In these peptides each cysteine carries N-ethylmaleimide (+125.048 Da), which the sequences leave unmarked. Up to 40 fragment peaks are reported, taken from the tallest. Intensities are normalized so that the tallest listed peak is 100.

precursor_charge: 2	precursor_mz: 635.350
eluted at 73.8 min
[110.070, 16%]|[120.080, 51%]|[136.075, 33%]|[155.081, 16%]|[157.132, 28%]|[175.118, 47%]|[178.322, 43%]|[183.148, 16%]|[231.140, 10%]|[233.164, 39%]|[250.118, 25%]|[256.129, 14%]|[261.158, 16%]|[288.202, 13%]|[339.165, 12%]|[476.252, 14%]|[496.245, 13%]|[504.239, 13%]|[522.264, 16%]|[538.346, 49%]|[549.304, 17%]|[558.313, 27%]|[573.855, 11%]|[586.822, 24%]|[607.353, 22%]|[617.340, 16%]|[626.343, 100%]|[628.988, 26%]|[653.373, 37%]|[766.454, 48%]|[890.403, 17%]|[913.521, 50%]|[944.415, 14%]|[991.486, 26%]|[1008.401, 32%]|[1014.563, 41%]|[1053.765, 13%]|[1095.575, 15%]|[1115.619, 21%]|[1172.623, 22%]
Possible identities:
#1 PGTTFIDHLLR, 85%
#2 PGTTFIDHILR, 10%
PTMs: none
Calculated mass: 1268.6877 Da
Backbone bonds with an ion: 9 of 10
Order not shown by the fragments: H8-L9
Ion assignments, taking the likeliest candidate: imm H at 110.070, imm F at 120.080, b2 at 155.081, y1 at 175.118, int(FI-CO) at 233.164, b3 at 256.129, int(FI) at 261.158, y2 at 288.202, b4-H2O at 339.165, a5 at 476.252, b5 at 504.239, y4 at 538.346, y9-H2O^2 at 549.304, y9^2 at 558.313, y10^2 at 586.822, prec-H2O^2 at 626.343, y5 at 653.373, y6 at 766.454, y7 at 913.521, y8 at 1014.563, b10 at 1095.575, y9 at 1115.619, y10 at 1172.623

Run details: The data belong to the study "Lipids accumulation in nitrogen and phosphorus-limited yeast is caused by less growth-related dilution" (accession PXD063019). The study covers Yarrowia lipolytica and Rhodotorula toruloides. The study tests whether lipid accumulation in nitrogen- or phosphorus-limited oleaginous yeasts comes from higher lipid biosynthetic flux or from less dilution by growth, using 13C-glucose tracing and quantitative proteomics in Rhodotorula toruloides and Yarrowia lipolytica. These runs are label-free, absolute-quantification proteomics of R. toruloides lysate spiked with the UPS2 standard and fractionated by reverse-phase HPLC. Recorded for this sample: strain: IFO0880; material: cells; method: label-free data-dependent acquisition, Orbitrap Fusion Lumos. Peptides were generated by digestion with trypsin. MS2 fragmentation method: HCD.